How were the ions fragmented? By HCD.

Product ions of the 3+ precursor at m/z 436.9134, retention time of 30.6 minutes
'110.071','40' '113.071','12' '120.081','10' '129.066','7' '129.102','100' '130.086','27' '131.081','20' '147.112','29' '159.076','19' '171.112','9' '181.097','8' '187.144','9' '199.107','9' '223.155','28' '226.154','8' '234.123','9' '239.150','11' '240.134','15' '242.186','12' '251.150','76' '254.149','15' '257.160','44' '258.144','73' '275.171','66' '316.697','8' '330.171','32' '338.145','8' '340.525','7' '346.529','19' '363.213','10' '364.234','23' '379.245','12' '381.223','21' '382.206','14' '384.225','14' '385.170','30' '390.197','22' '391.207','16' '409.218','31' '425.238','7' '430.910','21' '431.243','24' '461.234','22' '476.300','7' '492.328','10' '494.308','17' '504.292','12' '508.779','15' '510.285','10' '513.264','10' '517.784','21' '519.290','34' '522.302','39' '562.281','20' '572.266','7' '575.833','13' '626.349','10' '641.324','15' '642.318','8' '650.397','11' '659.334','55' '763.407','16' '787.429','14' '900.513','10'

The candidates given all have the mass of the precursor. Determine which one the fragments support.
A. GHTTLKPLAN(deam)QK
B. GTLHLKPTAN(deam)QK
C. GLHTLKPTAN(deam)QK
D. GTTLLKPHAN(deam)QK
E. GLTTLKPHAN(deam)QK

Answer: B
Counting the matched b and y ions gives 6 for A, 17 for B, 15 for C, 8 for D and 8 for E.

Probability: 0.99
Annotated peaks: 129.10 y1-18, 251.15 internal-LH, 258.14 y2-17, 275.17 y2, 659.33 y6, 257.16 y2-18, 110.07 Imm-H, 522.30 b5, 519.29 y9^2, 330.17 y6^2, 409.22 b4, 385.17 internal-PTAN(deam), 147.11 y1, 223.16 internal-LH-28, 130.09 y1-17, 431.24 p-18^3 isotope, 364.23 internal-LHL, 461.23 y4, 390.20 y3, 430.91 p-18^3, 517.78 b10^2, 381.22 a4, 562.28 y5, 131.08 a2, 346.53 y9^3, 159.08 b2, 494.31 a5, 391.21 b4-18, 508.78 b10-18^2, 641.32 y6-18, 254.15 b3-18, 787.43 y7, 384.23 y10^3, 575.83 y10^2, 379.25 internal-HLK, 242.19 internal-LK, 504.29 b5-18, 650.40 b6, 900.51 y8, 626.35 y11^2, 510.29 y9-18^2, 492.33 internal-LHLK, 199.11 internal-PT, 171.11 internal-PT-28, 226.15 internal-KP, 181.10 internal-PT-18, 316.70 b6-18^2, 476.30 internal-HLKP